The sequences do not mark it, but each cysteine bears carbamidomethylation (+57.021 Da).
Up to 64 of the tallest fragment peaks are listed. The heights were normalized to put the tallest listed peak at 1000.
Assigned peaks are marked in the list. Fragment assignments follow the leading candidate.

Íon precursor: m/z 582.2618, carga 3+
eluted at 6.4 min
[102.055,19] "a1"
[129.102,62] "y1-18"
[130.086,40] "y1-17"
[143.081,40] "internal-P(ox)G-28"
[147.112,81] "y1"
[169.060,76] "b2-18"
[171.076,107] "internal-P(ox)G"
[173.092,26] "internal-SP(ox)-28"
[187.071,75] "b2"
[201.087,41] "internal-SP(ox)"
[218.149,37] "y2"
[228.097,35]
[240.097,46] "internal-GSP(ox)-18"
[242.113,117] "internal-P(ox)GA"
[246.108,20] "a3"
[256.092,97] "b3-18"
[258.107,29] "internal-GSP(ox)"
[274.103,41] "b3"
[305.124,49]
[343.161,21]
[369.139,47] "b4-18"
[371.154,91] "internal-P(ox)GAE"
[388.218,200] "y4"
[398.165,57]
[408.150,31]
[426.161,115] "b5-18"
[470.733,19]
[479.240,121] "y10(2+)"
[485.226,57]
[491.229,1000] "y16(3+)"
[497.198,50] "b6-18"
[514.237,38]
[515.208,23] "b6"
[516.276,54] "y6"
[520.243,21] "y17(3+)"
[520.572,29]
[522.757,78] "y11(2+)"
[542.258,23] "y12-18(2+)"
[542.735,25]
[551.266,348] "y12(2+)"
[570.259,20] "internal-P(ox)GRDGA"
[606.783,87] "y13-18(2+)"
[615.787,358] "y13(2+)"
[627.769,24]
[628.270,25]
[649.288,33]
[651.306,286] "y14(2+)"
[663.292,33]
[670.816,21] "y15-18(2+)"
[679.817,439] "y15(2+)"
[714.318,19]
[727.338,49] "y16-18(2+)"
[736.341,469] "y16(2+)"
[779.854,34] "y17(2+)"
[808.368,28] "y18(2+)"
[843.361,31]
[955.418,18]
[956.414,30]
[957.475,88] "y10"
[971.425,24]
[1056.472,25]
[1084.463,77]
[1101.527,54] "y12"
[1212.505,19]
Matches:
  EGSP(ox)GAEGSP(ox)GRDGAP(ox)GAK, probability 75%
Neutral mass: 1743.764 Da

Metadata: Proteolysis was carried out with trypsin. Acquired on LTQ Orbitrap Velos.